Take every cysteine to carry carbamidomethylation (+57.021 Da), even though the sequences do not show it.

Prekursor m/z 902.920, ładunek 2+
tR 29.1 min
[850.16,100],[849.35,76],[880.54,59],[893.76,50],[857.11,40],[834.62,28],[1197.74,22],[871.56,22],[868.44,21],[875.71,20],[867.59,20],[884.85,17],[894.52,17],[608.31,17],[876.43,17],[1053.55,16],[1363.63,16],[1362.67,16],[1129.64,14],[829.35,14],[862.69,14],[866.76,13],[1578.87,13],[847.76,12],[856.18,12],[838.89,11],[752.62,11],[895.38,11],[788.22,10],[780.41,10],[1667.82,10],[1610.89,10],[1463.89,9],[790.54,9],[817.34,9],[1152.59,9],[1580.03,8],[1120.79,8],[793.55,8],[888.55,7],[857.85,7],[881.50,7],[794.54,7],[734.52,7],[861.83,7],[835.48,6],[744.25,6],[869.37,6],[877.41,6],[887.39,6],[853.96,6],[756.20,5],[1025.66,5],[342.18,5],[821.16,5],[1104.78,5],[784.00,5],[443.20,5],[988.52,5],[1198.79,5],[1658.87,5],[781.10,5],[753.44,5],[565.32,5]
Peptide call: HGFTPLVCIGDSMQDK - firm
Modifications: only the fixed ones | Formula: C77H121N21O25S2 | Calculated monoisotopic mass: 1803.8284 Da | Share of listed intensity explained: 25% | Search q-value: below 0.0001 | Residues the ladder does not order: P5-L6, C8-I9, G10-D11, S12-D15
Fragment matches:
342.18: b3
443.20: b4
608.31: y5
734.52: b7-H2O
752.62: b7
753.44: b7 iso1
780.41: y7
834.62: y15(2+)
876.43: y8-NH3
877.41: y8-NH3 iso1
1025.66: b9
1053.55: y9
1152.59: y10
1197.74: b11
1198.79: b11 iso1
1362.67: y12
1363.63: y12 iso1
1463.89: y13
1610.89: y14
1658.87: b15
1667.82: y15

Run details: Organism: Eubacterium limosum. Digestion enzyme: trypsin. Which instrument? Orbitrap Fusion. Low-resolution MS/MS; allow 0.5 m/z on fragment masses.